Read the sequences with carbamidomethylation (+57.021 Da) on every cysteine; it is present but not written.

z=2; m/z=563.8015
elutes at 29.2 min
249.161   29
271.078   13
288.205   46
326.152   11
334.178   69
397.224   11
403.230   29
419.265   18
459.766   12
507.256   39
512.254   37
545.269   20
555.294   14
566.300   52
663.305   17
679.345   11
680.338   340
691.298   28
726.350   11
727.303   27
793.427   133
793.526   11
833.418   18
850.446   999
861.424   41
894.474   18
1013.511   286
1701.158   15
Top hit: LYGLNYDLR (confidence 99%)
Elemental formula: C52H79N13O15
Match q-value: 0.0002
Precursor neutral mass: 1125.588 Da
Order not shown by the fragments: L8-R9
Identified fragments:
249.161: a2
288.205: y2
334.178: b3
403.230: y3
507.256: y8(2+)
555.294: prec-17(2+)
566.300: y4
663.305: y5-17
680.338: y5
793.427: y6
833.418: y7-17
850.446: y7
1013.511: y8

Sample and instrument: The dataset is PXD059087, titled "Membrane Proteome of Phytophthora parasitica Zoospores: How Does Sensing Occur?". In terms of species, the sample is from Phytophthora nicotianae. The sample: material: zoospore flagella membrane fraction; time: zoospore stage; medium: V8 liquid medium, then 2% water agar for 7 days, zoospores released in water; extract: membrane-enriched (Mem-PER), SDS-PAGE gel band in-gel tryptic digest. Protease for the digest: trypsin. Mass spectrometer used: timsTOF Pro.